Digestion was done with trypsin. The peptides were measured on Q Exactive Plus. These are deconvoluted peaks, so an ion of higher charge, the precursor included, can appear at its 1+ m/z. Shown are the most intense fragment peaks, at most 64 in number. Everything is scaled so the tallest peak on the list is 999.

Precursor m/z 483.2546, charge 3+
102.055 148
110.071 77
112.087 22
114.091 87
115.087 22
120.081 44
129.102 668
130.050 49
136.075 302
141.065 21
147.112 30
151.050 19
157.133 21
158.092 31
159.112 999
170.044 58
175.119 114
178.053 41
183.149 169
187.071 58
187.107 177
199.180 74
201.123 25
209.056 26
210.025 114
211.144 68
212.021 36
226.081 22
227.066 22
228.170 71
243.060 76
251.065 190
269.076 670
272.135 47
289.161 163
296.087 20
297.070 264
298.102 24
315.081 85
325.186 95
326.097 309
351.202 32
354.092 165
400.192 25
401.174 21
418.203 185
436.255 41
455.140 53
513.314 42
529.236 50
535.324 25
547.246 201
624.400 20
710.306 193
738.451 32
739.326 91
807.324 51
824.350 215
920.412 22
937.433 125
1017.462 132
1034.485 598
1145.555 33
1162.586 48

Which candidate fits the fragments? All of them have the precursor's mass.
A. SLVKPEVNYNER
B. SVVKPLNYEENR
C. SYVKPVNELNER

The answer is SVVKPLNYEENR, option B.

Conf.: 99%
Assigned peaks: 102.055: imm E; 112.087: imm R-17; 136.075: imm Y; 158.092: y1-17; 159.112: a2; 175.119: y1; 183.149: PL-28 internal; 187.107: b2; 211.144: PL internal; 228.170: VK internal; 272.135: y2-17; 289.161: y2; 325.186: PLN internal; 400.192: y3-18; 401.174: y3-17; 418.203: y3; 529.236: y4-18; 547.246: y4; 624.400: b6; 710.306: y5; 738.451: b7; 807.324: y6-17; 824.350: y6; 920.412: y7-17; 937.433: y7; 1017.462: y8-17; 1034.485: y8; 1145.555: y9-17; 1162.586: y9